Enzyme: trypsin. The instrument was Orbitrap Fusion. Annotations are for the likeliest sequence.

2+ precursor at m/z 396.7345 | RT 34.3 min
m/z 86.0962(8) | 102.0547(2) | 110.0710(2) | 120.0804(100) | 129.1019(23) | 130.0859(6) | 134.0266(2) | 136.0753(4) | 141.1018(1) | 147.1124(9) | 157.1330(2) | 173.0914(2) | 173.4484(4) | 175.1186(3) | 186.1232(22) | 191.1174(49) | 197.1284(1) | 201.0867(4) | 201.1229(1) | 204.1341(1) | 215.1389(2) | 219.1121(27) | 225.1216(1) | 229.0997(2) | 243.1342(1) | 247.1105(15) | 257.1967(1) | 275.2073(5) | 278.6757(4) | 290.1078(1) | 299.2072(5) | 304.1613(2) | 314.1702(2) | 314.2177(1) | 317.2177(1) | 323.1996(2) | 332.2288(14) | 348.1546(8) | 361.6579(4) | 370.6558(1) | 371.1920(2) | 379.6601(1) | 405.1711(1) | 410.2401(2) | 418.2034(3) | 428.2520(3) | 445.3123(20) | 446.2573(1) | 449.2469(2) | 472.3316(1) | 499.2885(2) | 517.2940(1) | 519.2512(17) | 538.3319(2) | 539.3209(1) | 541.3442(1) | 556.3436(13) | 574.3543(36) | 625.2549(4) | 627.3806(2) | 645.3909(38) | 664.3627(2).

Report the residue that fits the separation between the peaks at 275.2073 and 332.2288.
Difference 57.0215, in line with glycine (G) (residue mass 57.0215).

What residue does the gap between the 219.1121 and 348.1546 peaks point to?
Here the gap is 129.0425, a match for glutamate (E) with its residue mass of 129.0426.

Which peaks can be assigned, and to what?
mz,ion
147.1124,y1
275.2073,y2
332.2288,y3
445.3123,y4
574.3543,y5
645.3909,y6
323.1996,y6(2+)
219.1121,b2
348.1546,b3
129.1019,y1-H2O
130.0859,y1-NH3
257.1967,y2-H2O
314.2177,y3-H2O
556.3436,y5-H2O
278.6757,y5-H2O(2+)
627.3806,y6-H2O
191.1174,a2
173.0914,int. AE-CO
186.1232,int. GK
201.0867,int. AE
215.1389,int. EL-CO
225.1216,int. EL-H2O
243.1342,int. EL
299.2072,int. LGK
314.1702,int. AEL
371.1920,int. AELG
428.2520,int. ELGK
86.0962,imm. L/I
102.0547,imm. E
120.0804,imm. F

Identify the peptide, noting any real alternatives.
FAELGKK (prob. 0.99)

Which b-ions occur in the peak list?
b2 and b3.

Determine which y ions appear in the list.
y1, y2, y3, y4, y5 and y6.

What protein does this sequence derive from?
Ribonuclease J (rnj, A0ABV2G1J0, Enterocloster citroniae), residues 370 to 376; number of other genes with the same peptide: 2.

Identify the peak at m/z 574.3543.
That's y5 at m/z 574.3543, in other words the last 5 residues (ELGKK), charge 1+.